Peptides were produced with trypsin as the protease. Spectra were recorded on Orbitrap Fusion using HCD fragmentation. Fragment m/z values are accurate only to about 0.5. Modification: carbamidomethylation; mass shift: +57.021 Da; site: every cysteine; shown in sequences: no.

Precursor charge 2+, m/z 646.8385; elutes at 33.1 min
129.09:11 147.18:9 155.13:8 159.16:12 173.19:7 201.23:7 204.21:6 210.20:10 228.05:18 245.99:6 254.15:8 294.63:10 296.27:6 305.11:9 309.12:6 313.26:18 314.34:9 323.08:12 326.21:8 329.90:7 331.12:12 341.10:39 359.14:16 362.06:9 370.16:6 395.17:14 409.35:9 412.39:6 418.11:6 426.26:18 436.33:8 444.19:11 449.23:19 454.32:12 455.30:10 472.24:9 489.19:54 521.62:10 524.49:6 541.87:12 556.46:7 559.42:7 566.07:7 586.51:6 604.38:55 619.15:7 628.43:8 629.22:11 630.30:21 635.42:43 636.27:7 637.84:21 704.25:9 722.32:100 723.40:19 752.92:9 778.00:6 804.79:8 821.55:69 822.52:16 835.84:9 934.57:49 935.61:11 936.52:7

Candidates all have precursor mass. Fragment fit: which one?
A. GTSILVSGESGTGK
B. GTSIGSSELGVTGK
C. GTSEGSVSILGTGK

A, that is, GTSILVSGESGTGK.

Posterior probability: 99%
Fragment ions: 129.09 is y1-H2O | 147.18 is y1 | 159.16 is b2 | 204.21 is y2 | 228.05 is b3-H2O | 245.99 is b3 | 305.11 is y3 | 341.10 is b4-H2O | 359.14 is b4 | 362.06 is y4 or y8²⁺ | 449.23 is y5 | 454.32 is b5-H2O | 472.24 is b5 | 524.49 is y11²⁺ | 635.42 is y7 | 636.27 is y7 M+1 | 637.84 is precursor-H2O²⁺ | 722.32 is y8 | 723.40 is y8 M+1 | 821.55 is y9 | 822.52 is y9 M+1 | 934.57 is y10 | 935.61 is y10 M+1